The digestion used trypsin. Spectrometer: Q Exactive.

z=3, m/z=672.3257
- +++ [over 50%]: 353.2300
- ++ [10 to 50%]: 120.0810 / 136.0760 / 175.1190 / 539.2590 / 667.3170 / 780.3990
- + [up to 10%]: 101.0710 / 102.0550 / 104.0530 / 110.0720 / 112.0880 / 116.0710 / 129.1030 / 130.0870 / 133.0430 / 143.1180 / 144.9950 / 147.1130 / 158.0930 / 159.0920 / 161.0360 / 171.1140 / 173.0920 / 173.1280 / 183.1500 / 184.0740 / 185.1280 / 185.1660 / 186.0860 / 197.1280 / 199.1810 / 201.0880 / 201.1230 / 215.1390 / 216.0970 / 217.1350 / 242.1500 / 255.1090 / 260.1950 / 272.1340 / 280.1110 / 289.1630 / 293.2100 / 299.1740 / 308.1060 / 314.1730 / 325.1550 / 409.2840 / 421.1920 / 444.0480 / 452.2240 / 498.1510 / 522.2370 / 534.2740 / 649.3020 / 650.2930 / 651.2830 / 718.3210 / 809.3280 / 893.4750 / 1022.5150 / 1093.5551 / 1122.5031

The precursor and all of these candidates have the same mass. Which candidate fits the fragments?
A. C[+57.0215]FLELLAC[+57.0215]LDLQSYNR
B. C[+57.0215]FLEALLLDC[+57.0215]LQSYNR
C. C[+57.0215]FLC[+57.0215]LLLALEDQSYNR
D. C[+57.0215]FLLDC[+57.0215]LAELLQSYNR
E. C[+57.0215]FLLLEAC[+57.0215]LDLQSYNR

Option D.

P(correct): 99%
Interpreted peaks:
y5: 667.3170
y4: 539.2590
immonium F: 120.0810
y6: 780.3990
immonium Y: 136.0760
y1: 175.1190
b3: 421.1920
y8: 1022.5150
b2: 308.1060
y5-NH3: 650.2930
y7: 893.4750
a2: 280.1110
b5: 649.3020
y2-NH3: 272.1340
immonium E: 102.0550
b6: 809.3280
int AE: 201.0880
y3: 452.2240
a1: 133.0430
int LQ: 242.1500
y2: 289.1630
int LAE: 314.1730
b4: 534.2740
y1-NH3: 158.0930
int LA: 185.1280
immonium Q: 101.0710
y9: 1093.5551
int AE-CO: 173.0920
immonium R-NH3: 112.0880
y5-H2O++: 325.1550
b9: 1122.5031
y4-NH3: 522.2370
int QS: 216.0970